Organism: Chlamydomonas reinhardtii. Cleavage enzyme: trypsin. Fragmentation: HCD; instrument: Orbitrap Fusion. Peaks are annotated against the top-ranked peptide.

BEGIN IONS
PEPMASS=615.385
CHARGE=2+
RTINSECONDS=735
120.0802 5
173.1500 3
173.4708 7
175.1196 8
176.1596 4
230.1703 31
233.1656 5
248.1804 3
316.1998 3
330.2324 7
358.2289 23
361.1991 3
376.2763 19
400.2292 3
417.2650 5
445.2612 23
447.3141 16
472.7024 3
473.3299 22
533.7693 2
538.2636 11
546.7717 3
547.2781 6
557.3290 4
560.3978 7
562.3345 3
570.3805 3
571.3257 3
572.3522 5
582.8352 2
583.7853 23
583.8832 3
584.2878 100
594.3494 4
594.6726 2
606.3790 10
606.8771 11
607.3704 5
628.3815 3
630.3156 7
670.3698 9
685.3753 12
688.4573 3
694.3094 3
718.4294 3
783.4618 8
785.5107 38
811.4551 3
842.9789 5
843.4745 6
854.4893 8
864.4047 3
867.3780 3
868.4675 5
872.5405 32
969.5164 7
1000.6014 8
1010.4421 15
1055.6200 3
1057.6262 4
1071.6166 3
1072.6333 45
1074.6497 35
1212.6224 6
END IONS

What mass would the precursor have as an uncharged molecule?
Applying (m/z − 1.00728) × 2 yields 1228.755 Da.

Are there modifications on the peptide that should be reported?
Yes. The peptide carries the following: a TMT 6/10/11-plex tag on the N-terminus and a TMT 6/10/11-plex tag on K7.

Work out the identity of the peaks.
* 376.2763 = y1
* 447.3141 = y2
* 560.3978 = y3
* 688.4573 = y4
* 785.5107 = y5
* 872.5405 = y6
* 358.2289 = b1
* 445.2612 = b2
* 670.3698 = b4
* 783.4618 = b5
* 854.4893 = b6
* 330.2324 = a1
* 417.2650 = a2
* 606.3790 = precursor-H2O 2+
* 606.8771 = precursor-NH3 2+
* 230.1703 = intact tag

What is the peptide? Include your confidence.
[+229.1629]-QSPQLAK[+229.1629] (confidence 99%)

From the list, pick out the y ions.
y1, y2, y3, y4, y5 and y6.

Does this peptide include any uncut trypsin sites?
No, none.